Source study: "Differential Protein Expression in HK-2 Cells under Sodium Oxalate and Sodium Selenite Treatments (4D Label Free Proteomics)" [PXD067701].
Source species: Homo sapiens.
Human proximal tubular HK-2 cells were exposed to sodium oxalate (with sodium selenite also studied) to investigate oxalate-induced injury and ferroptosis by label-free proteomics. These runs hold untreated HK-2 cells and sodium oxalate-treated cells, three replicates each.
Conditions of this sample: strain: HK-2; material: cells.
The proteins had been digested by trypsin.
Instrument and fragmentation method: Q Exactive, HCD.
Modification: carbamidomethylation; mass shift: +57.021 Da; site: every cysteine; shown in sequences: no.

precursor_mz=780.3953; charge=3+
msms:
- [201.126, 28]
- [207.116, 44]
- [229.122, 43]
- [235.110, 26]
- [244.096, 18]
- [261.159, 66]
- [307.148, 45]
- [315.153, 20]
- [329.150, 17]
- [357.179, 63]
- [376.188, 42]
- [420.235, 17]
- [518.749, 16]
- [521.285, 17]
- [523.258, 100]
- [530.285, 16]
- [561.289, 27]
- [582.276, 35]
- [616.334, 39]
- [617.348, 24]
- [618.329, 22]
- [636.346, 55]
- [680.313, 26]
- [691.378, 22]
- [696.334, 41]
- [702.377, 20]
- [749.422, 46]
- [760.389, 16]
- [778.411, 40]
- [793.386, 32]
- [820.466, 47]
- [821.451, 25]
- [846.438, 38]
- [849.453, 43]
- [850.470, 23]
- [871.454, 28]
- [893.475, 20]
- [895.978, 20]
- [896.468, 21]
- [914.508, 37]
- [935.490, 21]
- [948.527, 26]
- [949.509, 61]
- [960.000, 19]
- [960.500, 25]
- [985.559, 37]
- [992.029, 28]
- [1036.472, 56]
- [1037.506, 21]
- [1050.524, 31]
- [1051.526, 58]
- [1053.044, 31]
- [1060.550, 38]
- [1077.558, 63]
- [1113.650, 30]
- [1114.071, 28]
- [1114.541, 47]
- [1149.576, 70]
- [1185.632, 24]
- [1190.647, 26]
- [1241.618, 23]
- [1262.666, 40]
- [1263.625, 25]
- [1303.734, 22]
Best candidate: AYWQVHLDQVEVASGLTLCK plus a sodium ion in place of a proton (+21.982 Da), site not determined
Match probability: 0.90
Observed mass: 2338.164 Da
Ions assigned: y_10 1077.56; QVE internal 357.18; y_2 307.15; a_2 207.12; y_8 849.45; b_11++ 696.33; y_7 778.41; y_15++ 846.44; y_10-NH3 1060.55; b_9++ 582.28; y_18++ 1053.04; y_9 948.53; b_2 235.11; b_17++ 960.50; y_5-NH3 617.35; y_6 691.38; y_16++ 895.98; y_17++ 960.00; y_3 420.24; y_4 521.29; y_10-H2O++ 530.29